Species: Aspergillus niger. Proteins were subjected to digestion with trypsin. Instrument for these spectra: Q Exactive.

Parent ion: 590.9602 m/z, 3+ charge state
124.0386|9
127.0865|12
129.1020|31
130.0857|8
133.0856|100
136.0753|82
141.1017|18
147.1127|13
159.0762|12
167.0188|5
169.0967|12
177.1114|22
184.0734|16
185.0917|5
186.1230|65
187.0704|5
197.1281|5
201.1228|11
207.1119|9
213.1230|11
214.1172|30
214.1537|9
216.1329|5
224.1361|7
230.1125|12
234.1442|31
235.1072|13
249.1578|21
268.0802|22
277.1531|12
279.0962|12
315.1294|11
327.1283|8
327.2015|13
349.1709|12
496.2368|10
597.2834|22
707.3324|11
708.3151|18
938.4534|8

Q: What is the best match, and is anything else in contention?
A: NVLYAASNGGVQTFDSK
Posterior probability: 99%

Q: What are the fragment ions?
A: 147.1127: y1, 234.1442: y2, 349.1709: y3, 496.2368: y4, 597.2834: y5, 938.4534: y9, 214.1172: b2, 327.2015: b3, 129.1020: y1-H2O, 130.0857: y1-NH3, 216.1329: y2-H2O, 707.3324: y6-H2O, 708.3151: y6-NH3, 186.1230: a2, 159.0762: int. AS, 207.1119: int. YA-CO, 230.1125: int. QT, 235.1072: int. YA, 249.1578: int. LY-CO, 277.1531: int. LY, 136.0753: imm(Y)

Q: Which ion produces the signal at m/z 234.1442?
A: The m/z 234.1442 peak is y2, meaning the last 2 residues (SK), charge 1+.

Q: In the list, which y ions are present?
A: y1, y2, y3, y4, y5 and y9.

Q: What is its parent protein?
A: Alpha-L-arabinofuranosidase B (abfB, P42255), residues 466 to 482 (not unique: other genes encoding it, 1).